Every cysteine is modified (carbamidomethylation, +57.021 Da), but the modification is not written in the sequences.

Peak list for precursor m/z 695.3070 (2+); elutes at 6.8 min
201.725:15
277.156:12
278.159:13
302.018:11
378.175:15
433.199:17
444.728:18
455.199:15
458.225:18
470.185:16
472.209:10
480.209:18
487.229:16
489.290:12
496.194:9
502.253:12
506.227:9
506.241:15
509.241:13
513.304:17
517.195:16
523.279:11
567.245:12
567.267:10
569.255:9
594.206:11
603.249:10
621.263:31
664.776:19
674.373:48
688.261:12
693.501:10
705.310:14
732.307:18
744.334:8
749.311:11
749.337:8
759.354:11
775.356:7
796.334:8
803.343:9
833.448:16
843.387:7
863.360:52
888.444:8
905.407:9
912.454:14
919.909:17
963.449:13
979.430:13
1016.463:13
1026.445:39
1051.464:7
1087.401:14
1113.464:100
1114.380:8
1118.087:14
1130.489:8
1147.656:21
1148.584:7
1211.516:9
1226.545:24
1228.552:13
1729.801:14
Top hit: YLSYNQDAMER
How sure: high
Calculated monoisotopic mass: 1388.6031 Da; Precursor mass error: -2.6 ppm; Bonds covered: 7 of 10; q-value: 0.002; Source protein: DDB1- and CUL4-associated factor 1 (Dcaf1, Q80TR8); Species: Mus musculus; Precursor neutral mass: 1388.599 Da
What each peak is: 1113.464 = y9 | 863.360 = y7 | 1026.445 = y8 | 621.263 = y5 | 1226.545 = y10 | 732.307 = y6-NH3 | 506.241 = y4 | 509.241 = b4-H2O | 277.156 = b2 | 603.249 = y5-H2O | 749.337 = y6

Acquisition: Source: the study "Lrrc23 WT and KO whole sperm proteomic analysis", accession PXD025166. In terms of species, the sample is from Mus musculus. Conditions of this sample: material: sperm; genotype: Lrrc23 knockout; extract: urea lysate, trypsin digest. The proteins had been digested by trypsin. Spectrometer: timsTOF Pro.